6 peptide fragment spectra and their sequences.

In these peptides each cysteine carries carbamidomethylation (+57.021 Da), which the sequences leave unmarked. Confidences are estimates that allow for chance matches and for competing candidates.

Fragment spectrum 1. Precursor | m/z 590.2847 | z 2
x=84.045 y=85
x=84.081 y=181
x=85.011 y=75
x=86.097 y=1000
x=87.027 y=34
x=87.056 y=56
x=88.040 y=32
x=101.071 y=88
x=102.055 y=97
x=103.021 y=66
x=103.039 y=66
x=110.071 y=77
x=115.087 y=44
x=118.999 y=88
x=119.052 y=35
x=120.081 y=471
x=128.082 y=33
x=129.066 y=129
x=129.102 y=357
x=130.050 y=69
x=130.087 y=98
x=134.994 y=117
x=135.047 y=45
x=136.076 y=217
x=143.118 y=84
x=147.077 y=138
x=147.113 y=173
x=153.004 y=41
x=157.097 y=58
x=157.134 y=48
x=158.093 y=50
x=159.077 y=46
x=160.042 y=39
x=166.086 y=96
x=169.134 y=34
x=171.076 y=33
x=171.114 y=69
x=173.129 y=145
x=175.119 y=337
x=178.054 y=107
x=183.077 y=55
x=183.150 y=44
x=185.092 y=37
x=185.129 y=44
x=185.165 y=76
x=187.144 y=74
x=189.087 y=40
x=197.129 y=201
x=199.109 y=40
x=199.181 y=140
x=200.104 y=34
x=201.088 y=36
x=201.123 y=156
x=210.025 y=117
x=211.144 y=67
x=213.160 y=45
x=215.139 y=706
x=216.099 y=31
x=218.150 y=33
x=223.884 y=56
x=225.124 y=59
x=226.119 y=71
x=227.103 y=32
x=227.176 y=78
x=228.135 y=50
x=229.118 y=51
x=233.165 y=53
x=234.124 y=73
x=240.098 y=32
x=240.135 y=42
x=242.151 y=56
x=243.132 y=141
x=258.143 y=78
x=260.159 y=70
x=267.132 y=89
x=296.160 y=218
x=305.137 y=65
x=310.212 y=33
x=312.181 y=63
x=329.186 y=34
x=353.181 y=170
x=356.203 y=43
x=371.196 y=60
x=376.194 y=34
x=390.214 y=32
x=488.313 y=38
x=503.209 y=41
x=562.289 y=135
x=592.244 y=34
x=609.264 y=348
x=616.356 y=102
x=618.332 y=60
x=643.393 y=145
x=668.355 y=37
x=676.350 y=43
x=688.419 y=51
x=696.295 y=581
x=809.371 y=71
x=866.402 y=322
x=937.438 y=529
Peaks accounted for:
| m/z | ion |
|---|---|
| 84.045 | immonium E-H2O |
| 86.097 | immonium L/I |
| 87.056 | immonium N |
| 102.055 | a1 |
| 158.093 | y1-NH3 |
| 175.119 | y1 |
| 215.139 | a2 |
| 225.124 | b2-H2O |
| 242.151 | internal LAG |
| 243.132 | b2 |
| 296.160 | b3-H2O |
| 353.181 | b4-H2O |
| 371.196 | b4 |
| 809.371 | y8 |
| 866.402 | y9 |
| 937.438 | y10 |
Leading candidate: ELAGNSTSASSR (0.90)
Matched intensity: 35% | Bond coverage: 4 of 11

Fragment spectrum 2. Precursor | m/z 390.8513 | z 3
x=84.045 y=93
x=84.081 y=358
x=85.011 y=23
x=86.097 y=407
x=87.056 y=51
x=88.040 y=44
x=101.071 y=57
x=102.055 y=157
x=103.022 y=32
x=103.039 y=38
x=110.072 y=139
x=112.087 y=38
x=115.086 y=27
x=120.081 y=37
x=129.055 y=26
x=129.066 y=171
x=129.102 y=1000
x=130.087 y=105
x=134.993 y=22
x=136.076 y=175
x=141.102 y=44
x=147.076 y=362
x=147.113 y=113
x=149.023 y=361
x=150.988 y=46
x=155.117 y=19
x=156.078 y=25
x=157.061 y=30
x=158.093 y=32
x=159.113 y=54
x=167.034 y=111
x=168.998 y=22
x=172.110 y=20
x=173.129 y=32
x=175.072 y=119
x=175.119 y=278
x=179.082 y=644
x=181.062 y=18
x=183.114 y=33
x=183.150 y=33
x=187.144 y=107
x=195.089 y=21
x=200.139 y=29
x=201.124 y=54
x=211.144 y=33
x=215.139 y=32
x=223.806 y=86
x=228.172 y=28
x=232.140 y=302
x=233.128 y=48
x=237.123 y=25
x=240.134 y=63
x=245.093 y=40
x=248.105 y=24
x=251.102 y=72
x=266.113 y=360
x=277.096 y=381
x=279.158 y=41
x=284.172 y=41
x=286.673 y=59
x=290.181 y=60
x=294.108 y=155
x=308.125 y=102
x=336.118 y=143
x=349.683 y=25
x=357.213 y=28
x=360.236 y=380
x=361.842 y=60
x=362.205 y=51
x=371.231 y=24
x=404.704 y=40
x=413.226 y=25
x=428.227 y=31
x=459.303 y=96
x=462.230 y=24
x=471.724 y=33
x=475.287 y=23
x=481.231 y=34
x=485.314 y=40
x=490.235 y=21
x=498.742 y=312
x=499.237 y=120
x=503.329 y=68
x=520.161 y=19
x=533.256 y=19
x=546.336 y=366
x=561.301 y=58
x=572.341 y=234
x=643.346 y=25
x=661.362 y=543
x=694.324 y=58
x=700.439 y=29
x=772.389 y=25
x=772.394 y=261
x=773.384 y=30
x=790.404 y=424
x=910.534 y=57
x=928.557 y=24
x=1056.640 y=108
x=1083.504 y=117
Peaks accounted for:
| m/z | ion |
|---|---|
| 84.045 | immonium E-H2O |
| 84.081 | immonium K-NH3 |
| 87.056 | immonium N |
| 102.055 | immonium E |
| 110.072 | immonium H |
| 129.102 | y1-H2O |
| 130.087 | y1-NH3 |
| 147.076 | a2 |
| 147.113 | y1 |
| 157.061 | b2-H2O |
| 175.072 | b2 |
| 349.683 | y6 2+ |
| 361.842 | y10 3+ |
| 490.235 | y9-NH3 2+ |
| 498.742 | y9 2+ |
| 533.256 | y10-H2O 2+ |
| 1083.504 | y10 |
Leading candidate: SSNPSHPSTEK (0.90)
Matched intensity: 27% | Bond coverage: 4 of 10

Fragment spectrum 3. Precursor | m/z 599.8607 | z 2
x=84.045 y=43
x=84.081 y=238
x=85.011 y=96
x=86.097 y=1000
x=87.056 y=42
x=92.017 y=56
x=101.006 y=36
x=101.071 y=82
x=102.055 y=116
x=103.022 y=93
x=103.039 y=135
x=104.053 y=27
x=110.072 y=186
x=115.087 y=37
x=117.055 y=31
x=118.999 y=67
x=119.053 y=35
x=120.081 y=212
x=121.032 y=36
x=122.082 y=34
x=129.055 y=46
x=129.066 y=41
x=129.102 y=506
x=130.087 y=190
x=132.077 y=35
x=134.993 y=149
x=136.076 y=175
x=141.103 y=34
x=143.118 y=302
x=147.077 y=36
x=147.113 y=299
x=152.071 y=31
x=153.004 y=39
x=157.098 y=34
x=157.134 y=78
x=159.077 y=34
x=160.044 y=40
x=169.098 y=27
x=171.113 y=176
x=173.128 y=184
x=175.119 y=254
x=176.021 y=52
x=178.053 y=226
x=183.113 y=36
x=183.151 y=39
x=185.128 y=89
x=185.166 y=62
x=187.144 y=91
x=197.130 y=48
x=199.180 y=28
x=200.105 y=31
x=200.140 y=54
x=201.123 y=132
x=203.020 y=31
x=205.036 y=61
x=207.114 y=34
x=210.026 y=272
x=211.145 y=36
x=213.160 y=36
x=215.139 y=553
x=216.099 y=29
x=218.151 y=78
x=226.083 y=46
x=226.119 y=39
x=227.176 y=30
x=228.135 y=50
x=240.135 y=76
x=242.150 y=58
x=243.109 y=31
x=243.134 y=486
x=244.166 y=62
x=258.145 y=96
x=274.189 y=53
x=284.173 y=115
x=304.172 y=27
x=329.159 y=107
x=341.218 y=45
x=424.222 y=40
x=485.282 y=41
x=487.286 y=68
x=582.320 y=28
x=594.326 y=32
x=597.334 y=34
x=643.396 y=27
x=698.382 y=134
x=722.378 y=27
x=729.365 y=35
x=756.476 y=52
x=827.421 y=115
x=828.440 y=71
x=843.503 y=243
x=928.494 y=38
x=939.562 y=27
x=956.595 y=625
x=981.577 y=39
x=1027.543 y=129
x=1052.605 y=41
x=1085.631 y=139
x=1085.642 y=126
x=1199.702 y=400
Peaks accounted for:
| m/z | ion |
|---|---|
| 84.045 | immonium E-H2O |
| 84.081 | immonium K-NH3 |
| 86.097 | immonium L/I |
| 102.055 | immonium E |
| 129.102 | y1-H2O |
| 130.087 | y1-NH3 |
| 147.113 | y1 |
| 200.140 | y2-H2O |
| 201.123 | y2-NH3 |
| 215.139 | a2 |
| 218.151 | y2 |
| 243.134 | b2 |
| 487.286 | y5 |
| 643.396 | y6 |
| 756.476 | y7 |
| 843.503 | y8 |
| 939.562 | y9-NH3 |
| 956.595 | y9 |
| 981.577 | b9 |
| 1052.605 | b10 |
| 1085.631 | y10 |
Leading candidate: IELSLRPATAK (0.99)
Matched intensity: 44% | Bond coverage: 8 of 10

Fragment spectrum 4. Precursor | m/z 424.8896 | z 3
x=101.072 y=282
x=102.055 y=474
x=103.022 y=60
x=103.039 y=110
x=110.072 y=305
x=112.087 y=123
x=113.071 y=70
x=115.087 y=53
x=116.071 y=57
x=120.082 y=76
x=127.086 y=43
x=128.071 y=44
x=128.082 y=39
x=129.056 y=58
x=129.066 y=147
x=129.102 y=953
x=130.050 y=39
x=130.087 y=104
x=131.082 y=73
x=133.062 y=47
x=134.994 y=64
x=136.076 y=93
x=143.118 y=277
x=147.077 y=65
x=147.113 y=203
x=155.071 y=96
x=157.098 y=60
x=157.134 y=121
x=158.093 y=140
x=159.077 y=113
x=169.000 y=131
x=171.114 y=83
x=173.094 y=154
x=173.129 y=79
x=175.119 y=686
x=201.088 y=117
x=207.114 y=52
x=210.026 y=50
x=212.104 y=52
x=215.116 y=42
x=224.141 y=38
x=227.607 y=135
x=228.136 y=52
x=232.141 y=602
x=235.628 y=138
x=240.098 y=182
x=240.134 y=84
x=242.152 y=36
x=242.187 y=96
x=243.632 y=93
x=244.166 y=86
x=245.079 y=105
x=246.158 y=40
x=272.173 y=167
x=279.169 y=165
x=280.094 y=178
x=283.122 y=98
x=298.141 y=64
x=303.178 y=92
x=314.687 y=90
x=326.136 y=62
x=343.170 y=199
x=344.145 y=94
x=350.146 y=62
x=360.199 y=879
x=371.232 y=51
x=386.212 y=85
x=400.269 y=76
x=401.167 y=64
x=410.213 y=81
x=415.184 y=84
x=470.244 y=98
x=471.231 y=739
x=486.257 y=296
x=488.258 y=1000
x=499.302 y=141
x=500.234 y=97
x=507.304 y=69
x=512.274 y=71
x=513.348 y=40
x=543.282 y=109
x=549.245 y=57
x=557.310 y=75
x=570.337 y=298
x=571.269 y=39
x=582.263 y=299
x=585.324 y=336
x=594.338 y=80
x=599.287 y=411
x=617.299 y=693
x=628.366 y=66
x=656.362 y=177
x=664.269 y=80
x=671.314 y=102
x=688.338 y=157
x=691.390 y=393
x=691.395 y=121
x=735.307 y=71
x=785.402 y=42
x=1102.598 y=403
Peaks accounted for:
| m/z | ion |
|---|---|
| 101.072 | immonium Q |
| 102.055 | immonium E |
| 112.087 | immonium R-NH3 |
| 143.118 | internal VA-CO |
| 158.093 | y1-NH3 |
| 171.114 | internal VA |
| 173.094 | internal AE-CO |
| 175.119 | y1 |
| 201.088 | internal AE |
| 215.116 | y2-NH3 |
| 232.141 | y2 |
| 242.187 | b2 |
| 243.632 | b4 2+ |
| 245.079 | internal ED |
| 326.136 | internal EDV-H2O |
| 343.170 | y3-NH3 |
| 344.145 | internal EDV |
| 360.199 | y3 |
| 371.232 | b3 |
| 415.184 | internal EDVA |
| 470.244 | y4-H2O |
| 471.231 | y4-NH3 |
| 486.257 | b4 |
| 488.258 | y4 |
| 585.324 | b5 |
| 599.287 | y5-H2O |
| 617.299 | y5 |
| 628.366 | a6 |
| 656.362 | b6 |
| 671.314 | y6-NH3 |
| 688.338 | y6 |
| 785.402 | b7 |
Leading candidate: LKEDVAEQQGR (0.98)
Matched intensity: 53% | Bond coverage: 9 of 10

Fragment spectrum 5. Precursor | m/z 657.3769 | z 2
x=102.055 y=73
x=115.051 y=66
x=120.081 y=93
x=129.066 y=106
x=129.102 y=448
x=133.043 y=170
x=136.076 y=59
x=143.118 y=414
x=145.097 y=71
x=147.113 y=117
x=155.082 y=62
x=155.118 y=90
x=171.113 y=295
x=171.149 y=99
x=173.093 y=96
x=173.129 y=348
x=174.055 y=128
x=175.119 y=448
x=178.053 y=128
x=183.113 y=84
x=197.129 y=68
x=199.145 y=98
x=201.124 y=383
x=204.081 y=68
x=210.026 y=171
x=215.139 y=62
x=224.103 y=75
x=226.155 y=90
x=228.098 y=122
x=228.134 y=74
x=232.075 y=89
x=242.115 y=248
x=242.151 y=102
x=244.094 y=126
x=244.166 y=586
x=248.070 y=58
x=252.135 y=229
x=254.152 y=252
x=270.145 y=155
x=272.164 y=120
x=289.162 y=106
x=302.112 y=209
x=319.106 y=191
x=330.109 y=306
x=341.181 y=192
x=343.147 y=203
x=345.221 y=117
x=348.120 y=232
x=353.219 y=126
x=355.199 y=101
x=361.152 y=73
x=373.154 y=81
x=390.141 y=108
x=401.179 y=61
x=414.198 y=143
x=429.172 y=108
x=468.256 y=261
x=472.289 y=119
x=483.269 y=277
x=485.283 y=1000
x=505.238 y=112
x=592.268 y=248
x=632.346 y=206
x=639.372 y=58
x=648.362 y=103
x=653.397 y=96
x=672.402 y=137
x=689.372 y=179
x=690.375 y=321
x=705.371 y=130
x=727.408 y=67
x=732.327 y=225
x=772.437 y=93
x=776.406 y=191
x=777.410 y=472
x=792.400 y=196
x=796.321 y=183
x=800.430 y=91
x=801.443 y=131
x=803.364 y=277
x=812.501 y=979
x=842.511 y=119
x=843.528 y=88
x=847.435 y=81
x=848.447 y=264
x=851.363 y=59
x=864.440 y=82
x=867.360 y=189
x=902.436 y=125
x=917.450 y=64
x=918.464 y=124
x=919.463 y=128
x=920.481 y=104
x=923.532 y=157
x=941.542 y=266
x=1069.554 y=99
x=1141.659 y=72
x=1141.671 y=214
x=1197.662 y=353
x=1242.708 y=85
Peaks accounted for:
| m/z | ion |
|---|---|
| 102.055 | immonium E |
| 145.097 | a2 |
| 155.082 | b2-H2O |
| 173.093 | b2 |
| 175.119 | y1 |
| 242.115 | b3-H2O |
| 345.221 | y3 |
| 355.199 | b4-H2O |
| 812.501 | y7 |
| 923.532 | y8-H2O |
| 941.542 | y8 |
| 1141.659 | y10 |
| 1242.708 | y11 |
Leading candidate: ATSIEPLKEGIR (0.99)
Matched intensity: 16% | Bond coverage: 6 of 11

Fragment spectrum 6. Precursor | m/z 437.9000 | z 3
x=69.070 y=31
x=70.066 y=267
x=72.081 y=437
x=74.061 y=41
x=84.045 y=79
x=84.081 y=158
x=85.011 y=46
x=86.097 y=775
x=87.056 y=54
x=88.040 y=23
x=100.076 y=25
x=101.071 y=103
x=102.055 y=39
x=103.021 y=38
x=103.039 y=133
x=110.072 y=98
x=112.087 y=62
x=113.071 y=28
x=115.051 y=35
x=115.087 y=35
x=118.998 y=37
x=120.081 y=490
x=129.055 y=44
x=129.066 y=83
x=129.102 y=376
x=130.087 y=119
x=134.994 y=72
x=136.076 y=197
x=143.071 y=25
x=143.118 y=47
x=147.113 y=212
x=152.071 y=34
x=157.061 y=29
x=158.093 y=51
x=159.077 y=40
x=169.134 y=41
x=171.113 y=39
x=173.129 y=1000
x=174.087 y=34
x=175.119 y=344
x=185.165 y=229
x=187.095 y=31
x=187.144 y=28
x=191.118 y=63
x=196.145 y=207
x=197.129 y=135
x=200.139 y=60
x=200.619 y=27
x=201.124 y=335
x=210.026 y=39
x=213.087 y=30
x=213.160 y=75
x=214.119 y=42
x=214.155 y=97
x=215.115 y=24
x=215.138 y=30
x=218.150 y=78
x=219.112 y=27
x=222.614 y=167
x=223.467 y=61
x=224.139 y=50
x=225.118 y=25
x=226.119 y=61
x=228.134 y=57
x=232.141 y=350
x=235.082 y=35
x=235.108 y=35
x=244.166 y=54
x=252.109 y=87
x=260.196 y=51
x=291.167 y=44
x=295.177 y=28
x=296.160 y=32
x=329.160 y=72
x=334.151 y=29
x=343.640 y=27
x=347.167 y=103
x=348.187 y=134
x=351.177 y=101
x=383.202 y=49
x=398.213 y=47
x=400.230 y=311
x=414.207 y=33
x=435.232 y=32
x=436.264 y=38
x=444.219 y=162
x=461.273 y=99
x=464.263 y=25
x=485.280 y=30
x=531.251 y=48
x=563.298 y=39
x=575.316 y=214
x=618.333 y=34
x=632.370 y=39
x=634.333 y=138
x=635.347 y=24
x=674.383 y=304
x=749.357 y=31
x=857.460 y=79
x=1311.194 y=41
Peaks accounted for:
| m/z | ion |
|---|---|
| 70.066 | immonium P |
| 72.081 | immonium V |
| 86.097 | immonium L/I |
| 87.056 | immonium N |
| 88.040 | immonium D |
| 110.072 | immonium H |
| 112.087 | immonium R-NH3 |
| 120.081 | immonium F |
| 158.093 | y1-NH3 |
| 174.087 | y3 2+ |
| 175.119 | y1 |
| 185.165 | a2 |
| 213.160 | b2 |
| 215.115 | y2-NH3 |
| 222.614 | y4 2+ |
| 232.141 | y2 |
| 329.160 | y3-H2O |
| 347.167 | y3 |
| 351.177 | internal VNH |
| 436.264 | a4 |
| 444.219 | y4 |
| 464.263 | b4 |
| 531.251 | y5 |
| 749.357 | y7 |
Leading candidate: LVNHVAFSPDGR (0.99)
Matched intensity: 38% | Bond coverage: 8 of 11

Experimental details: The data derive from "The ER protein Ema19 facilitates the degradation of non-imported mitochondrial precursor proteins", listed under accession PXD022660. The study's record names Chlamydomonas reinhardtii and Saccharomyces cerevisiae. Yeast grown in full glucose medium, glass-bead lysis, GFP-Trap pull-down, on-bead trypsin digest, C18 stage tips; 30 cm C18 column, 90 min gradient, Q Exactive HF, data-dependent top15 HCD. The digesting enzyme was trypsin. MS/MS acquired on Q Exactive HF. Peaks come from MaxQuant's processed lists, in which most multiply charged fragments are given as 1+.